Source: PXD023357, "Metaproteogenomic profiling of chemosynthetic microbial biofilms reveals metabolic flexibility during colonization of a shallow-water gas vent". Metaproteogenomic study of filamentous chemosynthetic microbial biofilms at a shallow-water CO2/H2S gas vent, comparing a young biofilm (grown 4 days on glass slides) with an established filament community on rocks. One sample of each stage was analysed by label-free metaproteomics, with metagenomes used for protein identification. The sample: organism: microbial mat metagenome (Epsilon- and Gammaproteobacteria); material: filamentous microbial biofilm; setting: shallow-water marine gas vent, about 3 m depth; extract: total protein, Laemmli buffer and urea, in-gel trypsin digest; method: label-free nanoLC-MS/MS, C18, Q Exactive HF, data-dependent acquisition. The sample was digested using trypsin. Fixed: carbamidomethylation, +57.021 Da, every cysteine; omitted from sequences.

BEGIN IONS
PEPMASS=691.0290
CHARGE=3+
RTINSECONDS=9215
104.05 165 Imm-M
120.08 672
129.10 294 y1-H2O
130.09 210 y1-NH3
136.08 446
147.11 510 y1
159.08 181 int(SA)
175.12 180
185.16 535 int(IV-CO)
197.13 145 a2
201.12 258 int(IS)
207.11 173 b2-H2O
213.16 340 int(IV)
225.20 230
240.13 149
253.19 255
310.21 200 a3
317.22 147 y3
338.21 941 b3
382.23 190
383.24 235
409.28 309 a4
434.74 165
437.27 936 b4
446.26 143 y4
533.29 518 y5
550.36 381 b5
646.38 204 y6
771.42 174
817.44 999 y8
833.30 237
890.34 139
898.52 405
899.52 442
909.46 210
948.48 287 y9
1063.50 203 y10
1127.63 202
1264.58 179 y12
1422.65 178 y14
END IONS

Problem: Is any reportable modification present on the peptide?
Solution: Yes, this peptide carries cyclisation to pyroglutamate on the N-terminus.

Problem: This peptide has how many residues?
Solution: Peptide length = 20 residues.

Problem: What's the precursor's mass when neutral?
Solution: M = (m/z − 1.00728) × 3 = 2070.065 Da.

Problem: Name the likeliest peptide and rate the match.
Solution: (-17.03)-QIIVIVSASNDMGNISEAVK
Estimated confidence: confident, 99%